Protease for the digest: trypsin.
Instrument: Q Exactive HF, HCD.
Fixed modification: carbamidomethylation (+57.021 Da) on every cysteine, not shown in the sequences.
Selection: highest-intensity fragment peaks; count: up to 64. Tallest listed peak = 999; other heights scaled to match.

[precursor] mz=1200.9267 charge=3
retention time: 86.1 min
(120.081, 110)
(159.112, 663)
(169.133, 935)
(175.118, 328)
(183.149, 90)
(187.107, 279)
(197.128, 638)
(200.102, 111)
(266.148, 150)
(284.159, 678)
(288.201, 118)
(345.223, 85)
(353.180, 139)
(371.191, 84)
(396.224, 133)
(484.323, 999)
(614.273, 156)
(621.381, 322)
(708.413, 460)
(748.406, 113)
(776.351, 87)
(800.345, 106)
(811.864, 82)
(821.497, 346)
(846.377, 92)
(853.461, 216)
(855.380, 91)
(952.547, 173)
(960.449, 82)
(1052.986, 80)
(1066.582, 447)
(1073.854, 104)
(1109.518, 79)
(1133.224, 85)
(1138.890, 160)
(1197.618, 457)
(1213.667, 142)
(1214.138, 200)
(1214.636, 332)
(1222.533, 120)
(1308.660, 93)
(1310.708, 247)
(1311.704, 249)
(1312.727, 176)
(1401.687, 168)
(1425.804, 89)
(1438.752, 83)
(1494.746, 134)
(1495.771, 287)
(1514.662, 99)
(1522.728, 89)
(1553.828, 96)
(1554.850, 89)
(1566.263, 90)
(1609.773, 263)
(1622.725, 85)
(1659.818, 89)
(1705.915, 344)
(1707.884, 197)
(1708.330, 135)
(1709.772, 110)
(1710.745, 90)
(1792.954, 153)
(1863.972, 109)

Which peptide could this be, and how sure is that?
{"SVPVSSGGEGETSPHSLEASPLGQLMNMLSHPVIR": "99%"}

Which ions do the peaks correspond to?
a2 at 159.112; VP-CO internal at 169.133; y1 at 175.118; b2 at 187.107; VP internal at 197.128; b3-H2O at 266.148; b3 at 284.159; y2 at 288.201; PVSS internal at 371.191; PLGQ internal at 396.224; y4 at 484.323; y5 at 621.381; y6 at 708.413; y7 at 821.497; y15²⁺ at 853.461; y8 at 952.547; y9 at 1066.582; y33³⁺ at 1138.890; y10 at 1197.618; y22²⁺ at 1214.138; y22²⁺ 13C at 1214.636; y11 at 1310.708; y11 13C at 1311.704; y12 at 1438.752; y13 at 1495.771; y29²⁺ at 1522.728; y30²⁺ at 1566.263; y31²⁺ at 1609.773; y15 at 1705.915; y16 at 1792.954; y17 at 1863.972